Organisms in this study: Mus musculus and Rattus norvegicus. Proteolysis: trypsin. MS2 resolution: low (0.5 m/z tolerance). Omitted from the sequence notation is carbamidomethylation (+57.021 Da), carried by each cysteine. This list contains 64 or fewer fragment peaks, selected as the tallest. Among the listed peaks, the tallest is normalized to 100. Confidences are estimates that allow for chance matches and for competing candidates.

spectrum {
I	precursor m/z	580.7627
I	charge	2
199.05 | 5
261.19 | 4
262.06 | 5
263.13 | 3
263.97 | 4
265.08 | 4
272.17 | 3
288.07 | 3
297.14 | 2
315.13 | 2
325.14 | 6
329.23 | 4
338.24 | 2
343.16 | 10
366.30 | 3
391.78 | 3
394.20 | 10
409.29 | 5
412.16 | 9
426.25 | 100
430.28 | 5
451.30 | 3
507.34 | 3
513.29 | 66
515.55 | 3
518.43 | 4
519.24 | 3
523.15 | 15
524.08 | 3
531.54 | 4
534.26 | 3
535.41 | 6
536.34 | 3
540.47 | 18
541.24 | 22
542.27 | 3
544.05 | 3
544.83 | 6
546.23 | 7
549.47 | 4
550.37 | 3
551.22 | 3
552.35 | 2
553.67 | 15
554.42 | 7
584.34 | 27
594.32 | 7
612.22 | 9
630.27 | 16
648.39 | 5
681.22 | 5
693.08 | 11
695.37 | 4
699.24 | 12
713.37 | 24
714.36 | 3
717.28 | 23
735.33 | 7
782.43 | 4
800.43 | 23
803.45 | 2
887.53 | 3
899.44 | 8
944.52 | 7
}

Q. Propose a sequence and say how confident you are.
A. ESGSSEASPGPR, 0.99

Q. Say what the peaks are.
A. 199.05: b2-18, 272.17: y2, 329.23: y3, 343.16: b4-18, 409.29: y4-17, 426.25: y4, 430.28: b5-18, 513.29: y5, 584.34: y6, 630.27: b7-18, 648.39: b7, 695.37: y7-18, 713.37: y7, 714.36: y7 iso1, 717.28: b8-18, 735.33: b8, 782.43: y8-18, 800.43: y8, 887.53: y9, 944.52: y10

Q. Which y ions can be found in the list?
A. y2, y3, y4, y5, y6, y7, y8, y9 and y10.

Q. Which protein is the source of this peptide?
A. Protein CREG2 (Creg2, Q8BGC9, Mus musculus), residues 108 to 119; number of other genes with the same peptide: 1.

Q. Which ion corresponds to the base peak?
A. Ion: y4. m/z: 426.25. Corresponds to the last 4 residues (PGPR), charge 1+.